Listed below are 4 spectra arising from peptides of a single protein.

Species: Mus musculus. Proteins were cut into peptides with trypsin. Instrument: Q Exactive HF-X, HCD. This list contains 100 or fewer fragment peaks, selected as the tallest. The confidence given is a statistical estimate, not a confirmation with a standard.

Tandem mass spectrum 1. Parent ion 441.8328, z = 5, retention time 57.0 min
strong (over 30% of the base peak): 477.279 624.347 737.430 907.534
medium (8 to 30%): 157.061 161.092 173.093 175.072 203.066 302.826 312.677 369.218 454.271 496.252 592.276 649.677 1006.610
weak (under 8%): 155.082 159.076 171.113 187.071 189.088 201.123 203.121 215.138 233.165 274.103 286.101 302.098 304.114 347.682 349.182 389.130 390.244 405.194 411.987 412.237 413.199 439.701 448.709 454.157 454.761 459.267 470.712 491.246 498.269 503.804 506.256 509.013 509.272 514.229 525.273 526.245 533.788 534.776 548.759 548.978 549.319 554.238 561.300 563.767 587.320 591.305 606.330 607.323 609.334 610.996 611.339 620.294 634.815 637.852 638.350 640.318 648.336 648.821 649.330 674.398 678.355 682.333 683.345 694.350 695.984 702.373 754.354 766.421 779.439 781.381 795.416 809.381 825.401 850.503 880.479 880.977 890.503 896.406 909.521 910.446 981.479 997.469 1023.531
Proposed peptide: ATSDADLKEHMVGIIFSRSK (firm, 99%)
Annotated peaks: 155.082 b2-H2O, 159.076 internal DA-CO, 161.092 internal TS-CO, 171.113 internal GI, 173.093 b2, 175.072 internal SD-CO, 187.071 internal DA, 189.088 internal TS, 203.066 internal SD, 274.103 internal SDA, 286.101 internal TSD-H2O, 302.098 internal DAD, 304.114 internal TSD, 312.677 y5^2+, 369.218 y6^2+, 389.130 internal SDAD, 390.244 y3, 454.271 y8^2+, 459.267 y4-H2O, 477.279 y4, 503.804 y9^2+, 526.245 b10-NH3^2+, 548.978 y14^3+, 587.320 y15^3+, 606.330 y5-H2O, 607.323 y5-NH3, 610.996 y16^3+, 624.347 y5, 637.852 y11^2+, 638.350 y11^2+ iso1, 678.355 y18^3+, 702.373 y12^2+, 737.430 y6, 766.421 y13^2+, 850.503 y7, 880.479 y15^2+, 880.977 y15^2+ iso1, 890.503 y8-NH3, 907.534 y8, 1006.610 y9

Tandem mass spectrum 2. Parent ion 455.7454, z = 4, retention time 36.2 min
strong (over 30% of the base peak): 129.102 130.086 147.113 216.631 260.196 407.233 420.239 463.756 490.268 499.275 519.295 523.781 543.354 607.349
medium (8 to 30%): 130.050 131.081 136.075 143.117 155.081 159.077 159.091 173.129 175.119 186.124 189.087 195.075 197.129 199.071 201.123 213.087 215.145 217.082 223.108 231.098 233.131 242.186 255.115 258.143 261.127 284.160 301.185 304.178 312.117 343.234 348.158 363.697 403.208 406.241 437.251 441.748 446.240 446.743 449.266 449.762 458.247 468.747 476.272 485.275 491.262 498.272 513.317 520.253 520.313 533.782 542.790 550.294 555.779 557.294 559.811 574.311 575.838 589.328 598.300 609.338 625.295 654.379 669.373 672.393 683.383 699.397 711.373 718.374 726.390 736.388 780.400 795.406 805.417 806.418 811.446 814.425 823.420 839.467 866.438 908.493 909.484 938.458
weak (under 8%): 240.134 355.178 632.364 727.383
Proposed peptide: KPRGTEGLSASESLM[Oxidation]LK (firm, 99%)
Annotated peaks: 129.102 y1-H2O, 130.086 y1-NH3, 147.113 y1, 240.134 internal GLS-H2O, 242.186 y2-H2O, 258.143 internal GLS, 260.196 y2, 304.178 y5^2+, 343.234 y3-CH4SO, 348.158 internal SLM[Oxidation], 363.697 b7^2+, 403.208 y7-H2O^2+, 407.233 y3, 420.239 b8^2+, 463.756 b9^2+, 490.268 b10-H2O^2+, 499.275 b10^2+, 520.313 y4, 533.782 b11-H2O^2+, 542.790 b11^2+, 598.300 b12-H2O^2+, 607.349 y5, 669.373 b6, 672.393 y6-CH4SO, 718.374 y6-H2O, 726.390 b7, 736.388 y6, 805.417 y7-H2O, 823.420 y7, 839.467 b8, 908.493 b9-H2O, 909.484 b9-NH3

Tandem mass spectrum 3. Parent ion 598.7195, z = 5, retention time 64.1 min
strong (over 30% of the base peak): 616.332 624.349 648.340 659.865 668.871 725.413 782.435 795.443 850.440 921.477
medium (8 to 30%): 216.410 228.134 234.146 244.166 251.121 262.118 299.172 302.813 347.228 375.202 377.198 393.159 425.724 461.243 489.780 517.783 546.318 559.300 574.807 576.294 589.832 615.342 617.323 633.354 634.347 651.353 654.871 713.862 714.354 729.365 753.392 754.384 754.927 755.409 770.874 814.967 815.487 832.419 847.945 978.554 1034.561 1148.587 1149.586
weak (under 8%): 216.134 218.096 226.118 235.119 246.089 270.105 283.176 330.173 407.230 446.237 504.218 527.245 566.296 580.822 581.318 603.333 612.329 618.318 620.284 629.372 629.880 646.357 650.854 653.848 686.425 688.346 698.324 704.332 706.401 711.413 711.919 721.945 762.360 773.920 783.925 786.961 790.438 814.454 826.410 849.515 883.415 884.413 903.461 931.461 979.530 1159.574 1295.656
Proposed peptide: LKNRHSLEISSALNMFNIAPHGPDISK (firm, 99%)
Annotated peaks: 216.134 y2-H2O, 218.096 internal NM-CO, 228.134 internal LN, 234.146 y2, 235.119 internal PH, 246.089 internal NM, 262.118 internal FN, 270.105 internal GPD, 299.172 internal ALN, 347.228 y3, 375.202 internal FNI, 377.198 y7^2+, 393.159 internal NMF, 425.724 y8^2+, 446.237 internal FNIA, 461.243 y9^2+, 489.780 b8^2+, 504.218 internal PHGPD, 517.783 y10^2+, 546.318 b9^2+, 559.300 y5, 566.296 y11-NH3^2+, 574.807 y11^2+, 580.822 b10-H2O^2+, 581.318 b10-NH3^2+, 589.832 b10^2+, 616.332 y6, 624.349 b11-H2O^2+, 633.354 b11^2+, 648.340 y12^2+, 659.865 b12-H2O^2+, 668.871 b12^2+, 713.862 y13^2+, 714.354 y20^3+, 725.413 b13^2+, 753.392 y7, 762.360 y14-NH3^2+, 770.874 y14^2+, 773.920 b14-NH3^2+, 782.435 b14^2+, 832.419 y8-H2O, 847.945 b15^2+, 849.515 b7, 850.440 y8, 903.461 y9-H2O, 921.477 y9, 978.554 b8, 1034.561 y10, 1148.587 y11, 1149.586 y11 iso1, 1295.656 y12

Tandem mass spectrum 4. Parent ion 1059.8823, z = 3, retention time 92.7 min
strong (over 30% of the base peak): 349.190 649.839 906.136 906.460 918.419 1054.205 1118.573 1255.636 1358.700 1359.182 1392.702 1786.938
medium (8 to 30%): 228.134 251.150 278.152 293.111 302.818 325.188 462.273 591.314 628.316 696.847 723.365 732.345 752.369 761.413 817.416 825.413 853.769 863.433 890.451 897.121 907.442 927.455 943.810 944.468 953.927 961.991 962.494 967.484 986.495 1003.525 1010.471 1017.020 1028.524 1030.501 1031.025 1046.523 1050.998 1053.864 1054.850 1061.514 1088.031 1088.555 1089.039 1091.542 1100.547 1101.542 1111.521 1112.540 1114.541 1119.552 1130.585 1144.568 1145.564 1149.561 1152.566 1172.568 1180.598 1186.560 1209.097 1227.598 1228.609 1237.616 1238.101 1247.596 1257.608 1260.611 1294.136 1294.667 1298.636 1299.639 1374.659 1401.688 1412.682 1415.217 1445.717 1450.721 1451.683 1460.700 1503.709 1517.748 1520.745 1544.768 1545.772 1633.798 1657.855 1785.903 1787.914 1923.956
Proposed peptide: GERNFQWPVLAFVIQHHDLEGLEIAMK (firm, 99%)
Annotated peaks: 278.152 y2, 349.190 y3, 462.273 y4, 591.314 y5, 628.316 y11^2+, 649.839 b11^2+, 696.847 y12^2+, 723.365 b12^2+, 732.345 b6, 752.369 y13-NH3^2+, 761.413 y7, 817.416 y14^2+, 890.451 y8, 918.419 b7, 961.991 b16^2+, 962.494 b16^2+ iso1, 967.484 y17-NH3^2+, 1003.525 y9, 1053.864 p-H2O^3+, 1054.205 p-NH3^3+, 1088.031 b18^2+, 1100.547 y10-H2O, 1101.542 y10-NH3, 1114.541 b9, 1118.573 y10, 1130.585 y20^2+, 1144.568 b19^2+, 1209.097 b20^2+, 1227.598 b10, 1228.609 b21-H2O^2+, 1237.616 b21^2+, 1255.636 y11, 1294.136 b22^2+, 1298.636 b11, 1299.639 b11 iso1, 1358.700 b23^2+, 1374.659 y12-H2O, 1392.702 y12, 1415.217 b24^2+, 1445.717 b12, 1450.721 b25^2+, 1503.709 y13-NH3, 1520.745 y13, 1544.768 b13, 1545.772 b13 iso1, 1633.798 y14, 1657.855 b14, 1785.903 b15

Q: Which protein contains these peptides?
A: E3 ubiquitin-protein ligase MYCBP2 (Mycbp2, Q7TPH6).